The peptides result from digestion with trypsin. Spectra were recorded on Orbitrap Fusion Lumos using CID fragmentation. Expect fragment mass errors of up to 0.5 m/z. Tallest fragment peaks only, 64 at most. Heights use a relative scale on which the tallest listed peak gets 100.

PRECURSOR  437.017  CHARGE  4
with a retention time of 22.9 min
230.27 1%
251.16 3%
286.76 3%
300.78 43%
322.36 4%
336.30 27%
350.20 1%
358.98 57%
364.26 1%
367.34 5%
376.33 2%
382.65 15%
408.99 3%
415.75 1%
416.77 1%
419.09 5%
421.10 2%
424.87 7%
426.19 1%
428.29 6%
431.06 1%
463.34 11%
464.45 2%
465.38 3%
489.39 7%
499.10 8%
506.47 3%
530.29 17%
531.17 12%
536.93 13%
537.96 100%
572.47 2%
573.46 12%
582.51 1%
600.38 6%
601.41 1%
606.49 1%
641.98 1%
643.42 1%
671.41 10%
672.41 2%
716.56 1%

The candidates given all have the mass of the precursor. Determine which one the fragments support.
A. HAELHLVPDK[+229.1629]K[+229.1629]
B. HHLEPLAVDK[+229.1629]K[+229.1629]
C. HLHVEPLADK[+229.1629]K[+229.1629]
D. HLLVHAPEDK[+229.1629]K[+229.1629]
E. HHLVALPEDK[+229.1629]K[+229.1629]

HLLVHAPEDK[+229.1629]K[+229.1629], candidate D. b and y ions matched in the spectrum: 5 for A, 6 for B, 7 for C, 20 for D and 10 for E.

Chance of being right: 99%
Annotation: 537.96 y5^2+, 358.98 y5^3+, 300.78 b5^2+, 336.30 b6^2+ or a3, 382.65 y6^3+, 536.93 y10^3+, 573.46 y6^2+, 463.34 b4, 671.41 b6, 499.10 y9^3+, 489.39 y4^2+, 424.87 y3^2+, 600.38 b5, 367.34 y2^2+, 251.16 b2, 376.33 y1, 672.41 b6 13C, 464.45 b4 13C, 601.41 b5 13C